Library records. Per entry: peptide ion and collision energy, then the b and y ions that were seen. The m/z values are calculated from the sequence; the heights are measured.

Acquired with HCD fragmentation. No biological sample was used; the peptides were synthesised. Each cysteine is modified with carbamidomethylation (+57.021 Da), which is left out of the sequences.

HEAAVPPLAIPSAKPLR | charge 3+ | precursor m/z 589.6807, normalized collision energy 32
175.119 2 y1
267.109 7 b2
303.156 33 b6++
336.214 3 y6++
338.146 2 b3
351.682 33 b7++
384.740 39 y7++
408.224 11 b8++
409.183 7 b4
441.282 3 y8++
443.743 6 b9++
508.251 47 b5
513.351 3 y4
581.869 2 y11++
584.388 4 y5
605.304 5 b6
630.395 23 y12++
671.420 10 y6
768.473 100 y7
815.441 6 b8
881.557 5 y8
886.478 22 b9
952.594 7 y9
999.562 4 b10
1065.678 2 y10
1162.731 3 y11
1259.783 2 y12

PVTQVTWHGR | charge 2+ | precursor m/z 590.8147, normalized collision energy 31
175.119 3 y1
197.128 35 b2
232.140 14 y2
298.176 11 b3
369.199 15 y3
378.201 2 y6++
426.235 18 b4
492.754 29 y8++
525.303 8 b5
542.288 5 y9++
555.279 17 y4
656.326 55 y5
755.395 39 y6
883.453 32 y7
984.501 100 y8
1083.569 15 y9

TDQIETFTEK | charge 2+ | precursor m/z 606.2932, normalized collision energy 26
147.113 9 y1
217.082 60 b2
276.155 9 y2
345.140 91 b3
377.203 21 y3
377.685 2 y6++
458.225 22 b4
498.256 35 y8++
524.271 19 y4
555.769 6 y9++
587.267 6 b5
625.319 41 y5
688.315 2 b6
754.362 100 y6
867.446 67 y7
995.504 30 y8
1110.531 5 y9